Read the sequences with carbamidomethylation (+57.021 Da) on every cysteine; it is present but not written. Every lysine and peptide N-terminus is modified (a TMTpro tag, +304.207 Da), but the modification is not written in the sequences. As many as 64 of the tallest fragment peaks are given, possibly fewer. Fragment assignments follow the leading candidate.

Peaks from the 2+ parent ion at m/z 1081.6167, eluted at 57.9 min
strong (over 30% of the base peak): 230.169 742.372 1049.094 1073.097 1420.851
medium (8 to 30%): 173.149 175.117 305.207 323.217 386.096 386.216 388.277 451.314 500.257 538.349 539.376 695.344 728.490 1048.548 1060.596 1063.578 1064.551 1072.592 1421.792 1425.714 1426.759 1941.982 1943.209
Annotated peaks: y1+ +R 175.117, y3+ +PN 386.216, y4+ +N 500.257, y6+ +IE 742.372, y13+ 1425.714, b8+ 1420.851, precursor-H2O++ 1072.592, precursor-NH3++ 1073.097
Peptide candidates:
#1 KGVEGLIDIENPNR	90%
Monoisotopic mass: 2161.2352 Da | Mass error: -7.6 ppm | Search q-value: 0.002

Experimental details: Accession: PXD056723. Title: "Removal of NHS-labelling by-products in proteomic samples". Species listed for the study: Homo sapiens and Bos taurus. Sample details: strain: Expi293; material: cell line tryptic peptides; treatment: Tris quench. The enzyme used for digestion was trypsin. Spectra were recorded on Orbitrap Ascend using HCD fragmentation.